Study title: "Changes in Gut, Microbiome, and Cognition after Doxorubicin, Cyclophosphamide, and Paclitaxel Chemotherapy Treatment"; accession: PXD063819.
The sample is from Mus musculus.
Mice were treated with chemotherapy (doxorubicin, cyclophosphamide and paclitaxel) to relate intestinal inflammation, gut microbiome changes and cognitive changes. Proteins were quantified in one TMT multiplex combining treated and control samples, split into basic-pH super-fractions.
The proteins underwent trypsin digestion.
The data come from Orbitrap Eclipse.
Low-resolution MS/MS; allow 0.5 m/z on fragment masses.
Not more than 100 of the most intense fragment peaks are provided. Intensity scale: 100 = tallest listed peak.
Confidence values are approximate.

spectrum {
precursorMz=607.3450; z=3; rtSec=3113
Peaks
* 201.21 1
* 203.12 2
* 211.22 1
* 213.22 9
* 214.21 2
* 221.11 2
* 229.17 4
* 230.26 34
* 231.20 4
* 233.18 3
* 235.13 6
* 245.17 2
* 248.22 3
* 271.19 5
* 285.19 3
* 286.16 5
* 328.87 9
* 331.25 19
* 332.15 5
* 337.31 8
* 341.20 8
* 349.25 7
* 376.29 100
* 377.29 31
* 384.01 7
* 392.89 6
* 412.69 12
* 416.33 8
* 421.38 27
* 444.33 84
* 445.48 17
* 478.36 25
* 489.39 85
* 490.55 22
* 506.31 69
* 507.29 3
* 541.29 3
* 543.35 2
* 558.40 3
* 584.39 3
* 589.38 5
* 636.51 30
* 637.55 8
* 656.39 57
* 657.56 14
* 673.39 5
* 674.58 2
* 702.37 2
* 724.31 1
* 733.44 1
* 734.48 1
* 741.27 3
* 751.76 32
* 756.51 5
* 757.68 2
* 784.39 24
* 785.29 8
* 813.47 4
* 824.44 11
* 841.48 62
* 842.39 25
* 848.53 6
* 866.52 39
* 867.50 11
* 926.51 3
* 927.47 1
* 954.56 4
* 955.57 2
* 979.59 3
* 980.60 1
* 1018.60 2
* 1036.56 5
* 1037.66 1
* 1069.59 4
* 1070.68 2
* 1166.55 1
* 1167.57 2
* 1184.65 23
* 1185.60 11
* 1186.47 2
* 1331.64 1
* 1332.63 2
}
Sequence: (tmt)-TLPDQGLDDFLK(tmt) (0.99)
Modified residues: a TMT 6/10/11-plex tag on the N-terminus and a TMT 6/10/11-plex tag on K12
Chemical formula: C77[13C]8H136N16[15N]2O25
Monoisotopic mass: 1819.0133 Da
Error: -0.1 ppm
Matched intensity: 70%
Source protein: Leukotriene-B4 omega-hydroxylase 3 (Cyp4f14, Q9EP75)
Residues: 277-288
Species: Mus musculus
Precursor neutral mass: 1819.013 Da
Stretches of unproven order: none
Annotated peaks: 328.87 = b4²⁺ | 331.25 = b1 | 376.29 = y1 | 377.29 = y1 isotope | 412.69 = b6-H2O²⁺ or b6-NH3²⁺ | 416.33 = a2 | 421.38 = b6²⁺ | 444.33 = b2 | 445.48 = b2 isotope | 489.39 = y2 | 541.29 = b3 | 636.51 = y3 | 637.55 = y3 isotope | 656.39 = b4 | 657.56 = b4 isotope | 756.51 = a5 | 784.39 = b5 | 785.29 = b5 isotope | 824.44 = b6-NH3 | 841.48 = b6 | 842.39 = b6 isotope | 848.53 = y5-H2O | 866.52 = y5 | 867.50 = y5 isotope | 954.56 = b7 | 955.57 = b7 isotope | 979.59 = y6 | 980.60 = y6 isotope | 1036.56 = y7 | 1037.66 = y7 isotope | 1069.59 = b8 | 1070.68 = b8 isotope | 1184.65 = b9 | 1185.60 = b9 isotope